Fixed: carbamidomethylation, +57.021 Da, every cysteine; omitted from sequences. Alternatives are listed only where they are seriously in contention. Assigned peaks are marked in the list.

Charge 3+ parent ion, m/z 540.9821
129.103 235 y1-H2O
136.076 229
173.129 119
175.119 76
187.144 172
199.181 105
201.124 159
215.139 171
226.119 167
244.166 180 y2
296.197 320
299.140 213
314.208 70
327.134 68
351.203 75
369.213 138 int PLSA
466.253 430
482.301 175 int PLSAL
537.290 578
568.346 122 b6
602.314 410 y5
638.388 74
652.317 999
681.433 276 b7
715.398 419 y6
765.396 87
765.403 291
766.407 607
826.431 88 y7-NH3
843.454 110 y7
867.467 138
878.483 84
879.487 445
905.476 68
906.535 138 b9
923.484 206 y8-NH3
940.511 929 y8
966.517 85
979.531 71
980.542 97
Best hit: AKPLSALPQITEQPK
How sure: 0.90
PTMs: none
Monoisotopic mass: 1619.9247 Da
Precursor mass error: -0.1 ppm
Matched intensity: 36%
Bond coverage: 6 of 14
Taxon: Trichoplusia ni

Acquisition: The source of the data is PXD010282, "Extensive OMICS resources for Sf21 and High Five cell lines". The study covers Spodoptera frugiperda and Trichoplusia ni. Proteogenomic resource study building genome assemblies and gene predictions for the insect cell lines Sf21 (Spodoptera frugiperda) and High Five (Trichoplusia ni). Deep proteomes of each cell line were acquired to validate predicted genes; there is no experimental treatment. Recorded for this sample: strain: High Five; material: cells; extract: tryptic peptides, high pH reversed-phase prefractionated; method: MaxQuant Andromeda peak list, HCD FTMS. Proteins were cut into peptides with trypsin. Fragment peaks have been charge-reduced to 1+ wherever their charge could be determined.